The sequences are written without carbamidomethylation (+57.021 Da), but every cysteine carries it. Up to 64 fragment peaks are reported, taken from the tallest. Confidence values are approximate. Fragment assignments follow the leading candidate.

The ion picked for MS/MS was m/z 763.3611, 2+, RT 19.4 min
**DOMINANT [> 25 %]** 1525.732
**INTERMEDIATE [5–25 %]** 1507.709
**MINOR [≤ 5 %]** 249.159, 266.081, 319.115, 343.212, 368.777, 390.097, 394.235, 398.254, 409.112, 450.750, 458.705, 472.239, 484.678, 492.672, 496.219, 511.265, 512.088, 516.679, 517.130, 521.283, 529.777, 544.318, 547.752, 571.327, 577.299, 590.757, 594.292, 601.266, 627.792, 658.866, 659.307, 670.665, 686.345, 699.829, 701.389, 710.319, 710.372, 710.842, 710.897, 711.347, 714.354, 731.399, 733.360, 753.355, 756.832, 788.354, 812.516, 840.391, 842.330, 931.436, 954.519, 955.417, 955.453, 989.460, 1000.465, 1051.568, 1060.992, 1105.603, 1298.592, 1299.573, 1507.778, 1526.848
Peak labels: 1525.732 precursor, 955.417 y9, 686.345 b6, 472.239 b4, 840.391 y8, 753.355 y7, 989.460 b9
Putative peptide: KVEDVDSSEGSAFR
Reliability: 90%
PTMs: none
Theoretical neutral mass: 1524.7056 Da
Precursor error: +1.3 ppm
Neutral mass: 1524.708 Da
Order not shown by the fragments: K1-D4, S8-E9, G10-R14

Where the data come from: Material from Arabidopsis thaliana was analysed. The sample: material: seedlings; time: 10 days; extract: anti-GFP immunoprecipitation. Proteins were subjected to digestion with trypsin. Measured on timsTOF Pro (CID).